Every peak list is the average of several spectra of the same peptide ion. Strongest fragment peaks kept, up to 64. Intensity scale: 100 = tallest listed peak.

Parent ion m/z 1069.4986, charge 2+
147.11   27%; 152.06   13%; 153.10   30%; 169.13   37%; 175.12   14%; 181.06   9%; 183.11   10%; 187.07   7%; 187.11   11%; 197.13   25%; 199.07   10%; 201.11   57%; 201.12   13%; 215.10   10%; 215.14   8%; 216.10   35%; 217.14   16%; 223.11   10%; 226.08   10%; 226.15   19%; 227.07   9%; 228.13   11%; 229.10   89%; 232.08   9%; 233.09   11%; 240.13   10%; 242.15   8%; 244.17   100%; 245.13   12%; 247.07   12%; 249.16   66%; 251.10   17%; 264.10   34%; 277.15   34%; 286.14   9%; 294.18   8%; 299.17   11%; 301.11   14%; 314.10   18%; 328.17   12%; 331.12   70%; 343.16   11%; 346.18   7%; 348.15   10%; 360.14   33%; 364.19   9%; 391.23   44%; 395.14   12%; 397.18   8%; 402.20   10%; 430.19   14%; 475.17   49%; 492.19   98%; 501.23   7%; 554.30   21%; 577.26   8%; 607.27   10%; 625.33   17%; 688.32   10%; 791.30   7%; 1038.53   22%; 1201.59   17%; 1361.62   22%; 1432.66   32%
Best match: IYSQDVAC[Carbamidomethyl]YGENLAYFPK
Match probability: 99%
Modified residues: carbamidomethylation on C8; Chemical formula: C98H140N22O30S; Intensity explained: 42%; Cleavages seen: 12 of 17
Labelled peaks: y1 147.11, y2-18 226.15, y2 244.17, a2 249.16, b2 277.15, int(DVA) 286.14, int(NLA) 299.17, int(GEN) 301.11, int(SQD) 331.12, int(QDV) 343.16, b3-18 346.18, b3 364.19, y3 391.23, int(AC[Carbamidomethyl]Y) 395.14, int(SQDV) 430.19, y4 554.30, b5 607.27, y5 625.33, y9 1038.53, y10 1201.59, y11 1361.62, y12 1432.66

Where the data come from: The analysed material came from Escherichia coli. Dissociation method: HCD.